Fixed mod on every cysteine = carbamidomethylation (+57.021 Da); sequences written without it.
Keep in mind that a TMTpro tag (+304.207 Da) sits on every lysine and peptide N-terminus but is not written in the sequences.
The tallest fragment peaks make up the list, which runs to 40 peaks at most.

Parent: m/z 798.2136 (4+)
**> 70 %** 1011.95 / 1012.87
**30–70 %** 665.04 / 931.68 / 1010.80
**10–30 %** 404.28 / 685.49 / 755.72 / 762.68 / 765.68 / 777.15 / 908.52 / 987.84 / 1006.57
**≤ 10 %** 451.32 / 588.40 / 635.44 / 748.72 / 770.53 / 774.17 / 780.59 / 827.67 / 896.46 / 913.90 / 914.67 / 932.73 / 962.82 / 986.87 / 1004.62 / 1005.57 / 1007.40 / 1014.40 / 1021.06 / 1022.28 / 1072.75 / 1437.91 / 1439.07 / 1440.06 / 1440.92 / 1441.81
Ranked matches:
1) YLESVKPFANQEEYKK [99%]
Mods: only the fixed ones | Molecular formula: C123[13C]28H237N25[15N]8O40 | Monoisotopic mass: 3188.8228 Da | Intensity explained: 22% | Bonds covered: 8 of 15 | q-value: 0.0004 | From protein: Peroxisomal carnitine O-octanoyltransferase (CROT, Q9UKG9) | Precursor neutral mass: 3188.825 Da | Order not shown by the fragments: L2-E3, S4-V5, P7-A9, N10-E12, Y14-K15
Peak labels: y1 = 451.32; y4++ = 588.40; b6++ = 665.04; y11+++ = 765.68; y7++ = 774.17; y13+++ = 827.67; b5 = 896.46; y15+++ = 908.52; b15+++ = 913.90; y10++ = 931.68; b13++ = 1072.75

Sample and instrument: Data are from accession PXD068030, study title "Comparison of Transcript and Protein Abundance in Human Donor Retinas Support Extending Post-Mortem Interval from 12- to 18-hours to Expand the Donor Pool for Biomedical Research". The biological source of the sample is Homo sapiens. Conditions of this sample: material: retina (macular punch inferior to fovea); mixed in multiplex: post-mortem interval 12 h and 18 h, 7 donors; fraction: high pH fraction 34% acetonitrile. The sample was digested using trypsin. These are CID spectra acquired on Orbitrap Eclipse. Fragment masses are of low resolution, good to about 0.5 m/z.